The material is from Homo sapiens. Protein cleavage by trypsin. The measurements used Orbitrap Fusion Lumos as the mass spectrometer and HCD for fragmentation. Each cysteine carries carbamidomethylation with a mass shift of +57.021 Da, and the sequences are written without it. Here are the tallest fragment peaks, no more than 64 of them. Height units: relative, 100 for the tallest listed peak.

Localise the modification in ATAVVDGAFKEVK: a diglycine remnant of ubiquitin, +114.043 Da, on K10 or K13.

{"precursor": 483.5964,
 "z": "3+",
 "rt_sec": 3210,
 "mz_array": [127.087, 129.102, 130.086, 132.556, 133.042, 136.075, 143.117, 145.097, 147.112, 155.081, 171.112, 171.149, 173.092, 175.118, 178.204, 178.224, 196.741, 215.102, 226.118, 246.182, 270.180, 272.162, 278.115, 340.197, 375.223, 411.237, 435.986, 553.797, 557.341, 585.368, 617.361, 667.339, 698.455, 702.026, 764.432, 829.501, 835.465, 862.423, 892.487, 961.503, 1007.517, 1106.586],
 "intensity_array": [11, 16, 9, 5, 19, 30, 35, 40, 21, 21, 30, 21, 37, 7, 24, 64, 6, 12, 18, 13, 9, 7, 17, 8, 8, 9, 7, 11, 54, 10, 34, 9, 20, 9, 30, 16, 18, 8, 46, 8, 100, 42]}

Fits K10, not K13: y1 at 147.112, y2 at 246.182 and y3 at 375.223. The site is K10: ATAVVDGAFK[GG]EVK.

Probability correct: 99%
Ions assigned:
- 129.102: y1-H2O
- 130.086: y1-NH3
- 143.117: internal-AV-CO
- 145.097: a2
- 147.112: y1
- 155.081: b2-H2O
- 171.112: internal-AV
- 173.092: b2
- 215.102: internal-VD
- 226.118: b3-H2O
- 246.182: y2
- 270.180: internal-AVV
- 272.162: internal-TAV
- 375.223: y3
- 553.797: y9++
- 617.361: y4
- 667.339: b8-H2O
- 764.432: y5
- 835.465: y6
- 892.487: y7
- 1007.517: y8
- 1106.586: y9